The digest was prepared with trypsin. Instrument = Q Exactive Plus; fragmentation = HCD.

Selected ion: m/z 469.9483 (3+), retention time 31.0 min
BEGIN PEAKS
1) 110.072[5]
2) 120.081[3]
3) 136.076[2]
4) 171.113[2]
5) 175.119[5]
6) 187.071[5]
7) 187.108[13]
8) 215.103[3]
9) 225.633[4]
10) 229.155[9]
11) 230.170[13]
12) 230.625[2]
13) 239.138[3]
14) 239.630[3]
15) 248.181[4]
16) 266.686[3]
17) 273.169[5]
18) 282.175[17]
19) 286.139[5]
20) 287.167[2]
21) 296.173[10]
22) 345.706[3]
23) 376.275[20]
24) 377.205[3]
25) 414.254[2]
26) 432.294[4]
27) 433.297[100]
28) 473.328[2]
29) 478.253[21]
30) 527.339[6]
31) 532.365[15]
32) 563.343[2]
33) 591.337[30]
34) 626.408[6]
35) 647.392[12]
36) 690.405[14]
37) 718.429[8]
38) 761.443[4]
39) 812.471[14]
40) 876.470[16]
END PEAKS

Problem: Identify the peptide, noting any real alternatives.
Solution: (+229.16)-M(+15.99)TLVADVGK(+229.16) (confidence 0.99)

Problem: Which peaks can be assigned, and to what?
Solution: 433.297 = y2, 591.337 = b3, 478.253 = b2, 376.275 = y1, 876.470 = b6, 532.365 = y3, 690.405 = b4, 812.471 = b6-CH4SO, 187.108 = internal DV-CO, 230.170 = tag ion, 647.392 = y4, 718.429 = y5, 626.408 = b4-CH4SO, 527.339 = b3-CH4SO, 273.169 = y6³⁺, 187.071 = internal AD, 286.139 = internal VAD, 761.443 = b5, 377.205 = b1, 266.686 = y3²⁺, 215.103 = internal DV, 563.343 = a3, 171.113 = internal VA, 414.254 = b2-CH4SO